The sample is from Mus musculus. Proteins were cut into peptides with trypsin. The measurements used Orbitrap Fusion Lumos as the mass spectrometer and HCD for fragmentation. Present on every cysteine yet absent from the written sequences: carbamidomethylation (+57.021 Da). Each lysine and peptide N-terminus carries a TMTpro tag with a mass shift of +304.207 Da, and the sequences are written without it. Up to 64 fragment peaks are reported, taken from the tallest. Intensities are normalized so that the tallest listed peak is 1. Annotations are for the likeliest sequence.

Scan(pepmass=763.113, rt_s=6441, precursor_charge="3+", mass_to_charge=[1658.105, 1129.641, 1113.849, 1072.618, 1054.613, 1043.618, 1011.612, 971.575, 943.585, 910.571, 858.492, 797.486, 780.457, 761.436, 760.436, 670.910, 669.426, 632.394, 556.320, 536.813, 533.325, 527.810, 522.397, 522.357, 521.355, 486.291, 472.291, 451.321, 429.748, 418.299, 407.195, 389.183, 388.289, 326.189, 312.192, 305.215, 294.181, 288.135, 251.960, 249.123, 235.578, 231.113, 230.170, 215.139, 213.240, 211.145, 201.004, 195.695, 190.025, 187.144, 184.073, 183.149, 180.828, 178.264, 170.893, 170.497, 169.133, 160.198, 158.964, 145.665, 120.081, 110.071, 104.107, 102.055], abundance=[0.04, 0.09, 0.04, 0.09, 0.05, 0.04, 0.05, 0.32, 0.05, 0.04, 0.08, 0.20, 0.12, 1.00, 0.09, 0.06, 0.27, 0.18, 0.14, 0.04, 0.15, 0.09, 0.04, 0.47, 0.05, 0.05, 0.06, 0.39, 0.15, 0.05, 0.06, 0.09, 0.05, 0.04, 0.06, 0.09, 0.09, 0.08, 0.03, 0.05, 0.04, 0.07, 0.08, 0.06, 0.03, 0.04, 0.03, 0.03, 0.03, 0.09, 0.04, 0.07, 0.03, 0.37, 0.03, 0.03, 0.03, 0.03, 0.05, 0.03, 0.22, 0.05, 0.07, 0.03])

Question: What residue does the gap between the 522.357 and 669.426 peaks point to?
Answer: Between the peaks lies a gap of 147.069, matching phenylalanine (F), for which the residue mass is 147.068.

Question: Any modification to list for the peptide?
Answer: None to report.

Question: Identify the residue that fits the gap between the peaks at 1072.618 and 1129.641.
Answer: The spacing of 57.023 matches glycine (G), whose residue mass is 57.021.

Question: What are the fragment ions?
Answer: 451.321: y(1) +K, 522.357: y(2) +A, 669.426: y(3) +F, 797.486: y(4) +Q, 910.571: y(5) +L, 1011.612: y(6) +T, 418.299: b(1) +L, 533.325: b(2) +D, 632.394: b(3) +V, 761.436: b(4) +E, 858.492: b(5) +P, 971.575: b(6) +I, 1072.618: b(7) +T, 1129.641: b(8) +G, 780.457: y(4)-NH3, 1054.613: b(7)-H2O, 943.585: a(6), 183.149: internal PI-CO, 187.144: internal IT-CO, 211.145: internal PI, 215.139: internal IT, 231.113: internal FT-H2O, 249.123: internal FT, 294.181: internal PIT-H2O, 312.192: internal PIT, 407.195: internal TGFT, 102.055: Imm-E, 120.081: Imm-F, 305.215: cleaved tag

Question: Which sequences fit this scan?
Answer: LDVEPITGFTLQFAK
How sure: 99%

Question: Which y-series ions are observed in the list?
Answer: y1, y2, y3, y4, y5 and y6.

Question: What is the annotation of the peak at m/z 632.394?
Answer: That peak, m/z 632.394, is b(3): the first 3 residues (LDV), charge 1+.

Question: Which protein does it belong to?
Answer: Platelet glycoprotein 4 (Cd36, Q08857), residues 371 to 385.

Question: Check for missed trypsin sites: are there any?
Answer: Missed sites: 0.